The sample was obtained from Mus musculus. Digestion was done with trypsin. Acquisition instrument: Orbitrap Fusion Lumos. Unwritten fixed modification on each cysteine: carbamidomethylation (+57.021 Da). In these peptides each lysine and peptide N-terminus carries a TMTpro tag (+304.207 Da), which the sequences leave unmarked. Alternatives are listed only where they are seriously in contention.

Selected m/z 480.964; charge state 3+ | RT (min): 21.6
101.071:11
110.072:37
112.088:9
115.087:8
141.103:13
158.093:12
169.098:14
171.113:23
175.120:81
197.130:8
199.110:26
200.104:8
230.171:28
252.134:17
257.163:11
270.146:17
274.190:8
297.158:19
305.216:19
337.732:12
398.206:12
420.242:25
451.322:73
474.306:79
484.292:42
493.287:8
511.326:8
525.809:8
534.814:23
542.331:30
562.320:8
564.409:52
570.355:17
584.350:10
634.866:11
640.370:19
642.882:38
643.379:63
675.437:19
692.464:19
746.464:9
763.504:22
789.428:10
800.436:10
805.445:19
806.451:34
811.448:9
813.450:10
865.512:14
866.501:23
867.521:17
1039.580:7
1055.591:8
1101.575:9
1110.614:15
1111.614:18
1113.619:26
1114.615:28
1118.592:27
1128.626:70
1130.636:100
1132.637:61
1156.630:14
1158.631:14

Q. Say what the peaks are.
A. y1 +R at 175.12, y2 +V at 274.19, y4 +TV at 474.31, y6^2 +KD at 511.33, b1 +D at 420.24, b3^2 +KD at 484.29, b4^2 +T at 534.81, b5^2 +V at 584.35, y1-NH3 at 158.09, y2-NH3 at 257.16, b4-H2O^2 at 525.81, Imm-R-NH3 at 112.09, tag ion at 305.22

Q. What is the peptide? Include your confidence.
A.
1. DKDTVVR (secure)

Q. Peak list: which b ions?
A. b1, b3, b4 and b5.